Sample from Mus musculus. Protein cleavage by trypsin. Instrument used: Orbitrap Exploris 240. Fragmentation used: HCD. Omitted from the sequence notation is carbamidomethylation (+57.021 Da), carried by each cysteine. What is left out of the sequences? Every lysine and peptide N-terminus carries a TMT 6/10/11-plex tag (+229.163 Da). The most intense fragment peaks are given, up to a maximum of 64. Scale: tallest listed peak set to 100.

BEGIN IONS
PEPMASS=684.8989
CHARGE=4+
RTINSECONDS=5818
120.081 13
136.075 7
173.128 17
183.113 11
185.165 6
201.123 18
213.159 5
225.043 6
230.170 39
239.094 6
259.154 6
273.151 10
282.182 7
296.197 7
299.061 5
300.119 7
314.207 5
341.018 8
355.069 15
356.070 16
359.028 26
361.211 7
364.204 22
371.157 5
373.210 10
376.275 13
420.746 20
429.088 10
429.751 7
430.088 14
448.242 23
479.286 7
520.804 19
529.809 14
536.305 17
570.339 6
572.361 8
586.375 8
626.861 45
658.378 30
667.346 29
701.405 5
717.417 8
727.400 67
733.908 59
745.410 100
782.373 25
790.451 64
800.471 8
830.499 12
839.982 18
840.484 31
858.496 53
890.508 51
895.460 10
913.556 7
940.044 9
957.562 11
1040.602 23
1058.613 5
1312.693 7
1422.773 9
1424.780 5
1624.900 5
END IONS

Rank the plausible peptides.
1. MSPLSIVTVLVDKIDMCK, 99%

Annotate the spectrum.
| m/z | ion |
|---|---|
| 173.128 | internal-LS-CO |
| 183.113 | internal-LS-H2O |
| 185.165 | internal-IV-CO |
| 201.123 | internal-LS |
| 213.159 | internal-IV |
| 230.170 | intact tag |
| 296.197 | internal-LSI-H2O |
| 314.207 | internal-LSI |
| 361.211 | b1 |
| 376.275 | y1 |
| 448.242 | b2 |
| 536.305 | y2 |
| 572.361 | internal-VDK |
| 586.375 | internal-DKI |
| 626.861 | y6++ |
| 658.378 | b4 |
| 667.346 | y3 |
| 701.405 | internal-DKID |
| 717.417 | a5 |
| 727.400 | b5-H2O |
| 733.908 | y8++ |
| 745.410 | b5 |
| 782.373 | y4 |
| 790.451 | y9++ |
| 830.499 | a6 |
| 839.982 | y10++ |
| 840.484 | b6-H2O |
| 858.496 | b6 |
| 890.508 | y11++ |
| 895.460 | y5 |
| 940.044 | y12++ |
| 957.562 | b7 |
| 1040.602 | b8-H2O |
| 1058.613 | b8 |

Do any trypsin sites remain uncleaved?
The number of missed sites is 1: after K13.